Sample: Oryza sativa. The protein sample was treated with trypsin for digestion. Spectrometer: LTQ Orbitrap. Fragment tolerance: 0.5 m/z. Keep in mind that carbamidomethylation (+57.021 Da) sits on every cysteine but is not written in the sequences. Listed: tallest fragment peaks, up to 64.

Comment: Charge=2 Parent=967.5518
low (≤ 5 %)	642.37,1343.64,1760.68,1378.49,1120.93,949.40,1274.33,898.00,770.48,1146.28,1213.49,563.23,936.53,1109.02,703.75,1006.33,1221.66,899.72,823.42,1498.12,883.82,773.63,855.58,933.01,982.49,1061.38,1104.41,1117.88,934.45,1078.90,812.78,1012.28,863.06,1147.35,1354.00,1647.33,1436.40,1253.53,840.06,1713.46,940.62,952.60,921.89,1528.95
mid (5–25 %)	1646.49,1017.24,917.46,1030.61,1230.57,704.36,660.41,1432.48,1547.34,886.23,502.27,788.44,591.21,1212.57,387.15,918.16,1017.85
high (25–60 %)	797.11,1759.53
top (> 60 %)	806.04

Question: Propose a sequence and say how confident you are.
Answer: (pyro)-QLVPGLISLIEQGTDVLR (0.99)

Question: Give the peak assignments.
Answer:
y3: 387.15
y4: 502.27
y6: 660.41
y7: 788.44
y8: 917.46
y9: 1030.61
y11: 1230.57
y12: 1343.64
y15^2: 806.04
y16^2: 855.58
b6: 591.21
b7: 704.36
b10: 1017.24
b14: 1432.48
y6-H2O: 642.37
y11-H2O: 1212.57
y15-H2O^2: 797.11
b9-H2O: 886.23

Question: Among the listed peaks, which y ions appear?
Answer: y3, y4, y6, y7, y8, y9, y11, y12, y15 and y16.

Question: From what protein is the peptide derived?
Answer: Protein kinase domain-containing protein (OsJ_01170, A2ZRG0), residues 871 to 888; it is shared, with other genes numbering 1.

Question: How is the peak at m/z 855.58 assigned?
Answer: m/z 855.58 is due to y16^2, that is, the last 16 residues (VPGLISLIEQGTDVLR), charge 2+.

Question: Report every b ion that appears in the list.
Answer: b6, b7, b10 and b14.